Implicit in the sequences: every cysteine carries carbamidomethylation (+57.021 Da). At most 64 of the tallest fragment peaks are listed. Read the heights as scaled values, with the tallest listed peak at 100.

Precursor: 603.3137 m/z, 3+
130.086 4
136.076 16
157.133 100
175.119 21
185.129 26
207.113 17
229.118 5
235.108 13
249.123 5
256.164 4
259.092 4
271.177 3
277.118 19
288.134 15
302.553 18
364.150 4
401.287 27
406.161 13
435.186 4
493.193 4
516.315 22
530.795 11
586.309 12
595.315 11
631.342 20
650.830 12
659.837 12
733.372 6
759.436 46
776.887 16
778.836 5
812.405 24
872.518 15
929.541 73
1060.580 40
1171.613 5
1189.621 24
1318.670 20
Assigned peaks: 175.119 = y1 +R, 401.287 = y3 +LL, 516.315 = y4 +D, 631.342 = y5 +D, 759.436 = y6 +K, 872.518 = y7 +I, 929.541 = y8 +G, 1060.580 = y9 +M, 530.795 = y9 2+, 1189.621 = y10 +E, 595.315 = y10 2+, 1318.670 = y11 +E, 659.837 = y11 2+, 733.372 = y12 2+ +F, 776.887 = y13 2+ +S, 812.405 = y14 2+ +A, 185.129 = b2 +AI, 256.164 = b3 +A, 271.177 = y2-NH3, 1171.613 = y10-H2O, 586.309 = y10-H2O 2+, 650.830 = y11-H2O 2+, 157.133 = a2, 207.113 = internal-SF-CO, 229.118 = internal-DL, 235.108 = internal-SF, 249.123 = internal-FE-CO, 259.092 = internal-EE, 277.118 = internal-FE, 364.150 = internal-SFE, 406.161 = internal-FEE, 435.186 = internal-ASFE, 493.193 = internal-SFEE
Top hit: AIASFEEMGIKDDLLR
How sure: 99%
Elemental formula: C79H130N20O26S
Error: +0.4 ppm
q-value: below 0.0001
Organism: Cajanus cajan
Observed mass: 1806.919 Da
Order not fixed by the main ion series: A1-I2

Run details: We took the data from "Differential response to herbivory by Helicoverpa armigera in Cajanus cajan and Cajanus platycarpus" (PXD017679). The sample was obtained from Cajanus cajan. Sample conditions: material: leaf. Digestion of the proteins employed trypsin. Instrument of acquisition: Q Exactive HF.